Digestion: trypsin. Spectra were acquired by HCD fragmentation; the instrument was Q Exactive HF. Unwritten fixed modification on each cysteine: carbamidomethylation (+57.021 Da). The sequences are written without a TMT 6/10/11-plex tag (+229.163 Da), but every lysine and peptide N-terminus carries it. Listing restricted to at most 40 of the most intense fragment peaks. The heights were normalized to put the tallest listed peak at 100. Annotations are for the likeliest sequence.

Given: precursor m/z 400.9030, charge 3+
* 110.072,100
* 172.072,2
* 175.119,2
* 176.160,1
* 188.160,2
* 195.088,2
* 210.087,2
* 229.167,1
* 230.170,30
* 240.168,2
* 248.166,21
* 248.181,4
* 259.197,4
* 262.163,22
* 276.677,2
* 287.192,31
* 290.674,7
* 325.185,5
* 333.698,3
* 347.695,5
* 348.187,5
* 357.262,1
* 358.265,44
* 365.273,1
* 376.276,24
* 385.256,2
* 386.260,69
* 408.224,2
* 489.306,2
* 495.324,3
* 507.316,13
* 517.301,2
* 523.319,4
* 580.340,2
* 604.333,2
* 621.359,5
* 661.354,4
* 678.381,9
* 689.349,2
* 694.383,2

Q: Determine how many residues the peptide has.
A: Its length is 7 residues.

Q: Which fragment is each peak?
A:
376.276 → y1
507.316 → y2
621.359 → y3
678.381 → y4
408.224 → y5(2+)
287.192 → b1
386.260 → b2
523.319 → b3
262.163 → b3(2+)
580.340 → b4
290.674 → b4(2+)
694.383 → b5
347.695 → b5(2+)
489.306 → y2-H2O
604.333 → y3-NH3
661.354 → y4-NH3
259.197 → a1
358.265 → a2
495.324 → a3
172.072 → int. GN
195.088 → int. HG
110.072 → immonium H
230.170 → cleaved tag

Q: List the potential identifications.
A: GVHGNMK (0.99)

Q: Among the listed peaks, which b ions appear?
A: b1, b2, b3, b4 and b5.

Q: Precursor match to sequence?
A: Calc. m/z 400.9023, error +1.8 ppm.

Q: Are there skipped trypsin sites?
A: Zero.